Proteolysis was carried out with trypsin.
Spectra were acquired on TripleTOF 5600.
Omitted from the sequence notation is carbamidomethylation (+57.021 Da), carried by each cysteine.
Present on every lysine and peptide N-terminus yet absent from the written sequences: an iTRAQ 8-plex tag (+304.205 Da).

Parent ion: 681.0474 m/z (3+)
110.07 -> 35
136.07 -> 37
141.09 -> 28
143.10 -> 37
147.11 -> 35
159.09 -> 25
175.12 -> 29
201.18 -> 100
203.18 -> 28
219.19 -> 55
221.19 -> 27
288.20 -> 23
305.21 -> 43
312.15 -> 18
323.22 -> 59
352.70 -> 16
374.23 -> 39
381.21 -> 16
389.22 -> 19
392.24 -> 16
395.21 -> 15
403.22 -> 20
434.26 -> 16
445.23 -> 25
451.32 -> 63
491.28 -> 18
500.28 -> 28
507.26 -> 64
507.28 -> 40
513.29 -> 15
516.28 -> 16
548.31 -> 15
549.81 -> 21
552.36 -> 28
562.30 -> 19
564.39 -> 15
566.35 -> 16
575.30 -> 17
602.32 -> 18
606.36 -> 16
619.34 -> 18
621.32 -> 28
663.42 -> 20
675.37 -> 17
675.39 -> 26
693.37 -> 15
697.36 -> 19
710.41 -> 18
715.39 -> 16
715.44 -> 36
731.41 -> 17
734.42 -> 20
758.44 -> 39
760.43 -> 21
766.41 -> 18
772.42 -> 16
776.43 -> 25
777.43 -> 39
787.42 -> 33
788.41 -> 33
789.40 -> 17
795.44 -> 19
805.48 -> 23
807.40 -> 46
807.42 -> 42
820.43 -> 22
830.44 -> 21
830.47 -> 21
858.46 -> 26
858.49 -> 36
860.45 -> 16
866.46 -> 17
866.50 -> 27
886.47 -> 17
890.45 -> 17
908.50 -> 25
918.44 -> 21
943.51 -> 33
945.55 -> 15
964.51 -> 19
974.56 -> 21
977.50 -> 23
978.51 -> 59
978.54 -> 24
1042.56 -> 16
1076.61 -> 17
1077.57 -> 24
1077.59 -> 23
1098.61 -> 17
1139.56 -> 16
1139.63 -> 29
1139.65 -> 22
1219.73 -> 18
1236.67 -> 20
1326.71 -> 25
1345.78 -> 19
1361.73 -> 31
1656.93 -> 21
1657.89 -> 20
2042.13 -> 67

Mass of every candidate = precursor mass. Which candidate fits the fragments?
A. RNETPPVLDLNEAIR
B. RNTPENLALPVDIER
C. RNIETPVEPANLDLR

A

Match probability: 0.99
Interpreted peaks:
| m/z | ion |
|---|---|
| 175.12 | y1 |
| 288.20 | y2 |
| 602.32 | y5 |
| 715.39 | y6 |
| 830.44 | y7 |
| 943.51 | y8 |
| 1042.56 | y9 |
| 1139.65 | y10 |
| 1236.67 | y11 |
| 352.70 | b3++ |
| 403.22 | b4++ |
| 500.28 | b6++ |
| 1098.61 | b7 |
| 549.81 | b7++ |
| 606.36 | b8++ |
| 1326.71 | b9 |
| 777.43 | b11++ |
| 787.42 | b4-H2O |
| 788.41 | b4-NH3 |
| 491.28 | b6-H2O++ |
| 675.37 | prec-NH3+++ |
| 305.21 | whole tag |